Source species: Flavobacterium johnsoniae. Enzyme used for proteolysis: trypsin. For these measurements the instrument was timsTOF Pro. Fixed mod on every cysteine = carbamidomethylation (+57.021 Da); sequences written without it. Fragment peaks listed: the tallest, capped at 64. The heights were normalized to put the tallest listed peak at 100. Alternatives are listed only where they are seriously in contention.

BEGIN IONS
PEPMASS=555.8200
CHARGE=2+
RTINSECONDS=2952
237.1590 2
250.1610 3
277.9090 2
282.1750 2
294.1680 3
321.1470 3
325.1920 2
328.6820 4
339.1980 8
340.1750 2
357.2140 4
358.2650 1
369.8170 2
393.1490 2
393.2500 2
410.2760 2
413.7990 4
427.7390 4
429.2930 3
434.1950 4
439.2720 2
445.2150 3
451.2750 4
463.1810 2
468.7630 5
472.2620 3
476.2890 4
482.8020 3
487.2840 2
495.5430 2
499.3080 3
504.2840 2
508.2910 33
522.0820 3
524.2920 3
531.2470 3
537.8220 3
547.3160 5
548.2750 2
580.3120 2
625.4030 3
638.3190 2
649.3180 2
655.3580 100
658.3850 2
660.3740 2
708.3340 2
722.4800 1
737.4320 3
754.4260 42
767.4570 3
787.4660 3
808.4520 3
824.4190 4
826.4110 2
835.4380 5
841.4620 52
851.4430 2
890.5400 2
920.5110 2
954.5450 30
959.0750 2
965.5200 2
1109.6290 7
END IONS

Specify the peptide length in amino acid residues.
A total of 10 residues.

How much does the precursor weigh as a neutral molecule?
By the relation M = (m/z − 1.00728) × 2, M is 1109.625 Da.

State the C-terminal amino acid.
R (arginine).

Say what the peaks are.
451.2750	y3
508.2910	y4
655.3580	y5
754.4260	y6
841.4620	y7
954.5450	y8
357.2140	b4
660.3740	b7
547.3160	precursor-17^2

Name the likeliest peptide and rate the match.
GVLSVFGLYR
Match confidence: confident, 99%

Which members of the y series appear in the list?
y3, y4, y5, y6, y7 and y8.

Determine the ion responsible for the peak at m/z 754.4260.
m/z 754.4260 is due to y6, that is, the last 6 residues (VFGLYR), charge 1+.

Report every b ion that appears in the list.
b4 and b7.